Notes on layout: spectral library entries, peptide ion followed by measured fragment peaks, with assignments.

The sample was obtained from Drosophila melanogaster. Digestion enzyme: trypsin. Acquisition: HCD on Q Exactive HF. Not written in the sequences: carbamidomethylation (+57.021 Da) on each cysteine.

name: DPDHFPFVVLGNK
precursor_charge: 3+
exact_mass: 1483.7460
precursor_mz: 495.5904
masses: [110.071,118.555,120.081,129.103,136.076,139.579,147.113,148.732,154.367,155.119,183.113,183.149,185.164,194.269,197.129,203.227,213.086,213.159,218.896,218.924,223.108,235.119,244.131,246.127,282.183,283.139,285.134,302.766,318.177,423.269,431.261,465.175,497.217,521.449,530.330,552.322,584.245,612.239,629.397,856.368,1289.704,1340.925]
heights: [18,9,66,41,13,7,15,8,11,10,10,10,14,8,10,8,9,10,82,100,12,34,9,20,9,10,10,11,69,14,69,13,14,9,50,13,19,48,12,15,9,10]
label: ["imm. H",null,"imm. F","y1-18",null,null,"y1",null,null,null,null,null,"int. VL-28",null,null,null,"b2","int. VL",null,null,null,null,"y2-17",null,null,null,"int. HF",null,"y3",null,"y4","b4","int. PDHF",null,"y5",null,"a5","b5","y6","b7",null,null]
P(correct): 99%

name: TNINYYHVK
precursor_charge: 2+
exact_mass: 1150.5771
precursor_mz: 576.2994
masses: [84.081,86.097,87.056,110.072,119.556,129.066,129.103,130.086,136.076,143.118,145.097,147.113,164.716,171.077,171.113,172.072,173.091,173.129,175.119,182.129,186.124,198.087,200.139,201.124,215.140,216.098,223.108,228.134,237.135,246.181,251.103,273.134,288.204,301.130,301.165,302.763,306.574,355.069,360.691,369.699,383.241,412.732,429.309,429.377,429.582,464.192,523.232,546.304,567.788,578.237,601.331,649.312,677.299,709.367,720.352,738.388,762.378,776.415,823.410,824.436,880.381,901.457,936.492,979.448]
heights: [33,55,5,89,6,14,31,22,52,20,8,32,5,8,7,5,6,18,27,6,5,6,8,6,5,71,33,25,7,5,16,15,28,22,5,5,5,7,5,14,9,7,5,7,5,7,9,7,5,8,100,5,7,21,6,20,7,5,30,19,8,8,18,5]
label: ["imm. K-17","imm. L/I","imm. N","imm. H",null,null,"y1-18","y1-17","imm. Y",null,null,"y1",null,null,null,null,null,null,null,null,null,"b2-18",null,null,null,"b2",null,null,null,"y2",null,null,null,null,null,null,null,null,null,null,"y3",null,null,null,null,"int. YYH",null,"y4","prec-17^2","int. NYYH",null,null,null,"y5",null,null,null,null,"y6",null,null,null,"y7",null]
P(correct): 90%

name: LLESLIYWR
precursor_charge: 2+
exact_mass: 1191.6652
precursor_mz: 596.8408
masses: [84.045,84.523,86.097,87.056,93.048,101.071,102.056,107.386,110.072,120.081,136.076,147.113,158.093,159.092,175.119,183.149,199.071,199.181,199.202,201.124,211.143,215.140,227.175,243.134,295.237,296.197,312.155,314.209,322.157,330.165,344.173,345.222,350.149,356.219,357.069,361.199,397.243,409.280,415.255,425.239,425.675,443.252,507.235,524.262,620.325,637.346,708.355,750.432,762.944,837.462,948.496,966.505,966.733,1079.593]
heights: [2,1,100,1,1,1,4,2,2,5,4,1,1,1,15,2,2,92,2,4,1,7,35,7,1,4,9,4,1,7,7,1,2,2,1,9,2,1,2,5,1,5,5,23,1,28,2,14,1,41,10,73,2,10]
label: ["imm. E-18",null,"imm. L/I",null,null,null,"imm. E",null,null,null,"imm. Y",null,"y1-17","imm. W","y1",null,null,"a2",null,"int. SL",null,"int. LE-28","b2","int. LE",null,"int. SLI-18","int. LES-18","int. SLI","int. YW-28","int. LES","y2-17",null,"int. YW","b3",null,"y2",null,null,"a4","b4-18",null,"b4","y3-17","y3","y4-17","y4",null,"y5",null,"y6","y7-18","y7",null,"y8"]
P(correct): 99%